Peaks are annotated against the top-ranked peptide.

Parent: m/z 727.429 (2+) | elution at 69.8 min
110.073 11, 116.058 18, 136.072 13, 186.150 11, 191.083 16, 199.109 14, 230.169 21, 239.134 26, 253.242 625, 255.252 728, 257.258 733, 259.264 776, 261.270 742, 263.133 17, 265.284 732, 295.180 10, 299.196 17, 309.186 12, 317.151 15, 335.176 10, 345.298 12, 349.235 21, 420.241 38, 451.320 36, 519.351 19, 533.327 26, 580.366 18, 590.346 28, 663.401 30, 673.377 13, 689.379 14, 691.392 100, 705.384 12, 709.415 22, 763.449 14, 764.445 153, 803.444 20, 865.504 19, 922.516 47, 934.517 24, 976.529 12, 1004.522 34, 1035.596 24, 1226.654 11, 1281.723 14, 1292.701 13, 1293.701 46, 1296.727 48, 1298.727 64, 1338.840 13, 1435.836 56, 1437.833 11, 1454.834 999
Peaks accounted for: y1 +K(+304.21) = 451.32, y2 +E = 580.37, b1 +(+304.21)-D = 420.24, b2 +I = 533.33, y3-NH3 = 691.39
Possible sequences:
1) (+304.21)-DIVNQEK(+304.21) (0.60)
2) (+304.21)-NGIEREK(+304.21) (0.10)
3) other (0.30)
Different peptides fit this precursor.
Neutral mass: 1452.843 Da
Apparently also in the isolation window: (+304.21)-DLGTPSEK(+304.21) (2+, m/z 727.92): b3 = 590.35, y4 = 764.45, y6 = 922.52, b7 = 1004.52, y7 = 1035.60

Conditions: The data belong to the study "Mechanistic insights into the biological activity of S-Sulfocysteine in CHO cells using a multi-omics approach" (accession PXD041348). The sample comes from Cricetulus griseus. Experimental condition: run type: fraction series; strain: CHO-K1 GS; material: cells; extract: tryptic peptides, high pH reversed-phase fraction; fraction: fraction 2. Proteins were digested with trypsin. Spectra from timsTOF Pro.